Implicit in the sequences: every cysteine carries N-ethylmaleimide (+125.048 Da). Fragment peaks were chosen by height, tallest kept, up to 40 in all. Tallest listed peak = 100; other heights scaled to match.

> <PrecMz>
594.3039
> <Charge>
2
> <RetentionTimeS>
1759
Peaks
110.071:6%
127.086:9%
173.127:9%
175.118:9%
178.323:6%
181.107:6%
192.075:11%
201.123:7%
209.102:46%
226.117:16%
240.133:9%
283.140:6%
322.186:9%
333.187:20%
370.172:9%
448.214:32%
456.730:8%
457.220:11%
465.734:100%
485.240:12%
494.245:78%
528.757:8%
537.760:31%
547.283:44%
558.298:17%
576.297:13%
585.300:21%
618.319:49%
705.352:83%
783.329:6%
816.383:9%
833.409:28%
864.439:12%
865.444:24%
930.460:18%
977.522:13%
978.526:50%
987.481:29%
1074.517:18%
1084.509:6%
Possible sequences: {"LSGPQSAVDSAR": "99%"}
Cleavages seen: 10 of 11
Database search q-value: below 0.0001
Precursor neutral mass: 1186.593 Da
Termini: one end was not made by the enzyme
Residues whose order the peaks leave open: S10-A11
Fragment assignments: 465.734 is y9^2+, 705.352 is y7, 494.245 is y10^2+, 618.319 is y6, 547.283 is y5, 448.214 is y4, 537.760 is y11^2+, 987.481 is y10, 833.409 is y8, 585.300 is prec-H2O^2+, 333.187 is y3, 930.460 is y9, 1074.517 is y11, 226.117 is internal-PQ, 485.240 is y10-H2O^2+, 457.220 is y9-NH3^2+, 173.127 is a2, 816.383 is y8-NH3, 175.118 is y1, 370.172 is internal-SGPQ, 240.133 is b3-H2O, 528.757 is y11-H2O^2+, 456.730 is y9-H2O^2+, 201.123 is b2, 283.140 is internal-GPQ

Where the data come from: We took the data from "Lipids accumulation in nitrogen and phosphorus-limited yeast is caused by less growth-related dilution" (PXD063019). The study covers Yarrowia lipolytica and Rhodotorula toruloides. Conditions of this sample: strain: IFO0880; material: cells; method: label-free data-dependent acquisition, Orbitrap Fusion Lumos. The proteins had been digested by trypsin. Fragmentation type: HCD.